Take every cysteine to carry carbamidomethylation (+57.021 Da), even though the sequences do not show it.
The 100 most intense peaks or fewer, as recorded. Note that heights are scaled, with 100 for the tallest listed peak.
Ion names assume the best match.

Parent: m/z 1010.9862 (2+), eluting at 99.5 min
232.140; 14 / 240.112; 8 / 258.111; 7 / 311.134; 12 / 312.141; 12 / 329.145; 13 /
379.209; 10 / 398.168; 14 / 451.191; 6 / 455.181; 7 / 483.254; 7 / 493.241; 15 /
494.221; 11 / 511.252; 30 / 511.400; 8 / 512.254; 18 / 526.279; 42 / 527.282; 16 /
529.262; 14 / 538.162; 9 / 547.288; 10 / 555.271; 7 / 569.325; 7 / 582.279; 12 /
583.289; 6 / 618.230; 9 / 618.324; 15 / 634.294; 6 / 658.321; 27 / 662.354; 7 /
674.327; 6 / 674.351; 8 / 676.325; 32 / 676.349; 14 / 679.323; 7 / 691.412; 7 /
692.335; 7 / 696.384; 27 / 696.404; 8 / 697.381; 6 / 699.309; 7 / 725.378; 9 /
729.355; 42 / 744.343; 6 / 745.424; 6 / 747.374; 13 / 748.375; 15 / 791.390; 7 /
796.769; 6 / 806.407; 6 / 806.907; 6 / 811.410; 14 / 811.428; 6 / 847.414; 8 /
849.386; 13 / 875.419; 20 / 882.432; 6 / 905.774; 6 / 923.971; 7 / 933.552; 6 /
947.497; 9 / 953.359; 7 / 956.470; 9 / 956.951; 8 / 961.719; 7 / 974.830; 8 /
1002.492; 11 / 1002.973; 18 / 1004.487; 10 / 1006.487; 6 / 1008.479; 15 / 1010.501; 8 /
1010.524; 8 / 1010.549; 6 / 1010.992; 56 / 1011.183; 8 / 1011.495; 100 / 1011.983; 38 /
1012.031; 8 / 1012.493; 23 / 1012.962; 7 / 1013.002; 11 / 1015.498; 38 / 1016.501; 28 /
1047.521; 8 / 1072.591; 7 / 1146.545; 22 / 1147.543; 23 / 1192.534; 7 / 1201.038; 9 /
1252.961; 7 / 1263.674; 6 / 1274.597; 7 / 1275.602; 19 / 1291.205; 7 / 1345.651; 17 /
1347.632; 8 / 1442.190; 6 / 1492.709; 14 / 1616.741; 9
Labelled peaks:
m/z 232.140: y2
m/z 258.111: b2
m/z 311.134: b3-H2O
m/z 329.145: b3
m/z 379.209: y3
m/z 398.168: b4-H2O
m/z 511.252: b5-H2O
m/z 512.254: b5-H2O 13C
m/z 526.279: y4
m/z 527.282: y4 13C
m/z 529.262: b5
m/z 658.321: b6-H2O
m/z 676.325: b6
m/z 696.384: y6
m/z 697.381: y6 13C
m/z 729.355: b7-H2O
m/z 747.374: b7
m/z 811.410: y7
m/z 875.419: b8
m/z 882.432: y16^2
m/z 1015.498: y9
m/z 1016.501: y9 13C
m/z 1146.545: y10
m/z 1147.543: y10 13C
m/z 1192.534: b11-H2O
m/z 1274.597: y11
m/z 1345.651: y12
m/z 1492.709: y13
Potential peptides: {"EQASLFAQMGFDGLFFGR": "99%"}
Mods: none; Chemical formula: C93H133N23O26S; Calculated monoisotopic mass: 2019.9513 Da; Precursor error: +3.2 ppm; Explained intensity: 40%; Backbone bonds with an ion: 12 of 17; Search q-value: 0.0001; Precursor neutral mass: 2019.958 Da; Stretches of unproven order: E1-Q2, S4-L5, G10-F11, G13-L14, G17-R18

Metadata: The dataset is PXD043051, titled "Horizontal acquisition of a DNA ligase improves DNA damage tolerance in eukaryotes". Organism of origin: Adineta vaga. Sample details: material: whole animal soluble protein extract. Cleaved with trypsin. Spectrometer: timsTOF Pro.